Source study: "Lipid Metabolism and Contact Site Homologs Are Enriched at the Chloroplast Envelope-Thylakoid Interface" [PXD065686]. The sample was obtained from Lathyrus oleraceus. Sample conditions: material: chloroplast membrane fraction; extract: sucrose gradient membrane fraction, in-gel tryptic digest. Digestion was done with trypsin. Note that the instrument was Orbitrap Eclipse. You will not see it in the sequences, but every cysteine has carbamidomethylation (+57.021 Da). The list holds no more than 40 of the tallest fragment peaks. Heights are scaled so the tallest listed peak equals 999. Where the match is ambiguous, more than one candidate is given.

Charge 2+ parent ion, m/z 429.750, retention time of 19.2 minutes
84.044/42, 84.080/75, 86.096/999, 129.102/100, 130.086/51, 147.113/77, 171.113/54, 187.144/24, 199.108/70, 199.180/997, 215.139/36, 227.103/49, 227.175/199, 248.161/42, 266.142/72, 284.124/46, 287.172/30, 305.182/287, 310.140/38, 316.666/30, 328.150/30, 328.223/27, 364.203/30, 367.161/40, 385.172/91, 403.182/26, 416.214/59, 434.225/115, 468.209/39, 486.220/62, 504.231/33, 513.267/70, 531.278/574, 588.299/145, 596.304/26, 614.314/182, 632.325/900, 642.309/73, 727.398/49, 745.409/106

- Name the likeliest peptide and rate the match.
  1. LITPEGTK - almost certain

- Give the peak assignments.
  {"Imm-E-H2O": 84.044, "Imm-K-NH3": 84.080, "Imm-L/I": 86.096, "y1-H2O": 129.102, "y1-NH3": 130.086, "y1": 147.113, "int. TP-CO": 171.113, "int. IT-CO": 187.144, "int. TP": 199.108, "a2": 199.180, "int. IT": 215.139, "int. PE": 227.103, "b2": 227.175, "y2": 248.161, "y5++": 266.142, "int. PEG": 284.124, "y3-H2O": 287.172, "y3": 305.182, "int. TPE-H2O": 310.140, "y6++": 316.666, "int. TPE": 328.150, "b3": 328.223, "y7-H2O++": 364.203, "int. TPEG": 385.172, "y4-H2O": 416.214, "y4": 434.225, "y5-H2O": 513.267, "y5": 531.278, "y6-H2O": 614.314, "y6": 632.325, "y7-H2O": 727.398, "y7": 745.409}

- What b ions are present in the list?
  b2 and b3.

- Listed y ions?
  y1, y2, y3, y4, y5, y6 and y7.

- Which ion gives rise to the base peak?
  The peak at m/z 86.096 is the ion Imm-L/I, which here means the immonium ion of leucine or isoleucine.